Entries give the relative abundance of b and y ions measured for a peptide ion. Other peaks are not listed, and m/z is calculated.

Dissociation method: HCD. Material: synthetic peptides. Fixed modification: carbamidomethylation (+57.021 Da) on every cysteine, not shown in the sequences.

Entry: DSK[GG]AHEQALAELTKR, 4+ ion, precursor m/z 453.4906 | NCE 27
> 175.119[15] y(1)
> 203.066[22] b(2)
> 259.176[35] y(4)(2+)
> 303.214[12] y(2)
> 323.698[12] y(5)(2+)
> 359.216[20] y(6)(2+)
> 404.262[59] y(3)
> 415.758[26] y(7)(2+)
> 432.574[34] y(11)(3+)
> 451.277[26] y(8)(2+)
> 456.253[100] y(12)(3+)
> 491.223[16] b(8)(2+)
> 515.306[13] y(9)(2+)
> 517.346[47] y(4)
> 536.965[32] y(13)(3+)
> 547.765[13] b(9)(2+)
> 565.976[30] y(14)(3+)
> 579.828[21] y(10)(2+)
> 646.388[51] y(5)
> 647.805[9] b(11)(2+)
> 648.357[18] y(11)(2+)
> 683.875[13] y(12)(2+)
> 717.425[56] y(6)
> 830.509[17] y(7)

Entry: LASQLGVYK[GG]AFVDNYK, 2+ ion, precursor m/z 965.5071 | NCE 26
> 185.128[13] b(2)
> 310.176[8] y(2)
> 400.219[28] b(4)
> 424.219[17] y(3)
> 513.303[30] b(5)
> 539.246[36] y(4)
> 570.325[13] b(6)
> 638.314[21] y(5)
> 669.393[23] b(7)
> 709.359[11] y(11)(2+)
> 765.901[11] y(12)(2+)
> 785.383[39] y(6)
> 829.930[18] y(13)(2+)
> 832.456[10] b(8)
> 856.420[53] y(7)
> 873.446[73] y(14)(2+)
> 908.965[34] y(15)(2+)
> 1074.594[23] b(9)
> 1098.558[39] y(8)
> 1145.631[15] b(10)
> 1261.621[98] y(9)
> 1292.700[8] b(11)
> 1360.690[22] y(10)
> 1391.768[14] b(12)
> 1417.711[100] y(11)
> 1506.795[9] b(13)
> 1530.795[24] y(12)

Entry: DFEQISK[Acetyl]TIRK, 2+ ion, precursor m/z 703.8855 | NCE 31
> 147.113[2] y(1)
> 263.103[38] b(2)
> 303.214[11] y(2)
> 387.745[2] y(6)(2+)
> 392.145[27] b(3)
> 416.298[7] y(3)
> 444.287[3] y(7)(2+)
> 508.317[13] y(8)(2+)
> 517.346[17] y(4)
> 520.204[24] b(4)
> 572.838[24] y(9)(2+)
> 633.288[7] b(5)
> 646.372[21] y(10)(2+)
> 687.451[16] y(5)
> 720.320[2] b(6)
> 774.483[100] y(6)
> 887.567[53] y(7)
> 1015.626[32] y(8)
> 1144.668[16] y(9)
> 1260.658[2] b(10)

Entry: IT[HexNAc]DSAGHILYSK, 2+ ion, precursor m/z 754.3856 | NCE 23
> 234.145[52] y(2)
> 397.208[55] y(3)
> 510.292[24] y(4)
> 545.780[61] y(10)(2+)
> 623.376[18] y(5)
> 817.457[71] y(7)
> 888.494[26] y(8)
> 975.526[51] y(9)
> 1090.553[100] y(10)

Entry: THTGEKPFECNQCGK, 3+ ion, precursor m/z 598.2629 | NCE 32
> 147.113[5] y(1)
> 204.134[13] y(2)
> 239.114[100] b(2)
> 340.162[11] b(3)
> 364.165[13] y(3)
> 376.190[3] b(7)(2+)
> 492.223[3] y(4)
> 514.246[2] b(9)(2+)
> 526.226[5] b(5)
> 570.234[17] y(9)(2+)
> 594.261[2] b(10)(2+)
> 606.266[7] y(5)
> 634.282[13] y(10)(2+)
> 651.283[3] b(11)(2+)
> 654.321[4] b(6)
> 698.803[1] y(11)(2+)
> 715.312[2] b(12)(2+)
> 727.314[20] y(12)(2+)
> 766.297[17] y(6)
> 777.837[73] y(13)(2+)
> 846.367[2] y(14)(2+)
> 895.340[14] y(7)
> 1042.408[10] y(8)
> 1139.461[48] y(9)
> 1267.556[1] y(10)

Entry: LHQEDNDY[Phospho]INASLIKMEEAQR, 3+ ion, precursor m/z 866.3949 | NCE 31
> 175.119[18] y(1)
> 251.150[100] b(2)
> 374.215[13] y(3)
> 379.209[30] b(3)
> 446.221[20] y(7)(2+)
> 502.763[11] y(8)(2+)
> 503.257[26] y(4)
> 508.251[9] b(4)
> 548.193[10] b(8)(2+)
> 602.821[13] y(10)(2+)
> 604.735[9] b(9)(2+)
> 623.278[7] b(5)
> 632.300[22] y(5)
> 638.340[10] y(11)(2+)
> 661.756[7] b(10)(2+)
> 695.361[14] y(12)(2+)
> 697.275[17] b(11)(2+)
> 763.340[73] y(6)
> 852.348[10] b(7)
> 873.418[11] y(14)(2+)
> 891.435[84] y(7)
> 987.953[18] y(16)(2+)
> 1004.519[55] y(8)
> 1045.467[20] y(17)(2+)
> 1095.378[25] b(8)
> 1109.988[19] y(18)(2+)
> 1117.603[10] y(9)
> 1174.017[13] y(19)(2+)
> 1204.635[32] y(10)
> 1208.462[15] b(9)
> 1275.673[10] y(11)
> 1389.715[11] y(12)

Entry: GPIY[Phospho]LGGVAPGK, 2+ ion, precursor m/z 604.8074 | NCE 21
> 147.113[3] y(1)
> 155.081[16] b(2)
> 204.134[4] y(2)
> 268.166[20] b(3)
> 301.187[100] y(3)
> 372.224[45] y(4)
> 471.293[4] y(5)
> 511.195[38] b(4)
> 527.770[19] y(10)(2+)
> 528.314[11] y(6)
> 576.297[18] y(11)(2+)
> 585.336[50] y(7)
> 624.279[40] b(5)
> 681.301[9] b(6)
> 698.420[39] y(8)
> 738.322[4] b(7)
> 837.391[34] b(8)
> 908.428[76] b(9)
> 941.449[46] y(9)
> 1005.481[3] b(10)
> 1054.533[14] y(10)
> 1062.502[3] b(11)

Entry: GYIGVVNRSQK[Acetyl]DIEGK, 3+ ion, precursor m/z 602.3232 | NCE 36
> 147.113[17] y(1)
> 204.134[57] y(2)
> 221.092[31] b(2)
> 333.177[20] y(3)
> 334.176[5] b(3)
> 391.198[5] b(4)
> 446.261[17] y(4)
> 561.288[8] y(5)
> 608.818[10] y(10)(2+)
> 658.352[34] y(11)(2+)
> 707.886[14] y(12)(2+)
> 731.393[5] y(6)
> 736.397[100] y(13)(2+)
> 736.896[34] b(13)(2+)
> 792.939[25] y(14)(2+)
> 946.484[4] y(8)
> 1102.585[1] y(9)
> 1216.628[4] y(10)

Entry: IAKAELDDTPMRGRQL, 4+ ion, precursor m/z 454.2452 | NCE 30
> 132.102[11] y(1)
> 185.128[5] b(2)
> 257.155[2] b(5)(2+)
> 286.497[1] y(7)(3+)
> 313.697[1] b(6)(2+)
> 384.261[1] b(4)
> 429.242[24] y(7)(2+)
> 473.283[2] y(4)
> 479.766[57] y(8)(2+)
> 513.303[10] b(5)
> 537.280[39] y(9)(2+)
> 543.951[28] y(14)(3+)
> 561.626[6] b(15)(3+)
> 567.630[40] y(15)(3+)
> 594.793[52] y(10)(2+)
> 626.387[2] b(6)
> 651.335[22] y(11)(2+)
> 715.856[25] y(12)(2+)
> 751.375[100] y(13)(2+)

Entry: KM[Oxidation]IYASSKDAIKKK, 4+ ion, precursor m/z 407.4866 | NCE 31
> 147.113[26] y(1)
> 195.114[4] b(3)(2+)
> 202.155[3] y(3)(2+)
> 258.697[1] y(4)(2+)
> 275.208[27] y(2)
> 276.138[14] b(2)
> 276.646[3] b(4)(2+)
> 294.216[19] y(5)(2+)
> 306.531[4] y(8)(3+)
> 335.541[15] y(9)(3+)
> 351.729[5] y(6)(2+)
> 359.221[5] y(10)(3+)
> 389.222[77] b(3)
> 403.303[27] y(3)
> 413.575[4] y(11)(3+)
> 415.777[21] y(7)(2+)
> 459.293[40] y(8)(2+)
> 500.281[7] y(13)(3+)
> 502.809[100] y(9)(2+)
> 516.387[5] y(4)
> 520.758[8] b(9)(2+)
> 538.327[59] y(10)(2+)
> 552.285[44] b(4)
> 556.276[7] b(10)(2+)
> 587.424[10] y(5)
> 619.859[22] y(11)(2+)
> 623.322[12] b(5)
> 702.451[25] y(6)
> 830.546[4] y(7)
> 917.578[3] y(8)

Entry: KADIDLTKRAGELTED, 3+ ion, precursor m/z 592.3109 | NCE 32
> 134.045[100] y(1)
> 263.087[41] y(2)
> 364.135[22] y(3)
> 521.306[16] b(9)(2+)
> 556.825[18] b(10)(2+)
> 585.336[24] b(11)(2+)
> 649.857[86] b(12)(2+)
> 706.399[88] b(13)(2+)
> 756.923[69] b(14)(2+)
> 757.409[49] b(7)
> 821.444[14] b(15)(2+)
> 885.504[8] b(8)
> 1041.605[16] b(9)
> 1112.642[8] b(10)

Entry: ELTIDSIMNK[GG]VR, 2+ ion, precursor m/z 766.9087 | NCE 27
> 175.119[23] y(1)
> 274.187[15] y(2)
> 344.182[15] b(3)
> 516.325[9] y(3)
> 630.368[25] y(4)
> 645.845[24] y(10)(2+)
> 761.409[60] y(5)
> 874.493[15] y(6)
> 961.525[41] y(7)
> 1076.552[100] y(8)
> 1189.636[26] y(9)